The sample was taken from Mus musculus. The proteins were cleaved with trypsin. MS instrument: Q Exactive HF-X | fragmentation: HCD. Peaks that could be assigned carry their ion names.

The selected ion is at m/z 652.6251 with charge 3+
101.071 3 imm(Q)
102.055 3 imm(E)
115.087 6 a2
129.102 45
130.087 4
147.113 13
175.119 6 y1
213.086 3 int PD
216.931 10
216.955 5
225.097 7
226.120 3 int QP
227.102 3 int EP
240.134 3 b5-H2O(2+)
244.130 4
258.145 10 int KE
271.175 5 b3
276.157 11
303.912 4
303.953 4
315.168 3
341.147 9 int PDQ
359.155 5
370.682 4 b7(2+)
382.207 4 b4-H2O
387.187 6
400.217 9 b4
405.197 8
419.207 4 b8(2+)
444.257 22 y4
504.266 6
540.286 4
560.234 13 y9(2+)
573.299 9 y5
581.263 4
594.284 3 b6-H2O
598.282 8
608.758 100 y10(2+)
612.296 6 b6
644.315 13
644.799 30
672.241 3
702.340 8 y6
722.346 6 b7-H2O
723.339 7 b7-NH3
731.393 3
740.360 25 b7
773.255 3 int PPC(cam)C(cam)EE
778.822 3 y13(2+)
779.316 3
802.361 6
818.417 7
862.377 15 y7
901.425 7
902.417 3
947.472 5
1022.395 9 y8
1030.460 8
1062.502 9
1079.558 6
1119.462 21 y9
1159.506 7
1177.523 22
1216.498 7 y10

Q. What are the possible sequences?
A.
* AAKEPDQPPC(cam)C(cam)EEPTAR [very high, 99%]
Likely co-fragmented peptide: KDDESNLVEEK/2 at m/z 653.31, with y1 147.11, b2 244.13, y2 276.16, b3 359.16, y3 405.20, y4 504.27, y6 731.39, b7 802.36, b8 901.43, y8 947.47, y9 1062.50, b10 1159.51, y10 1177.52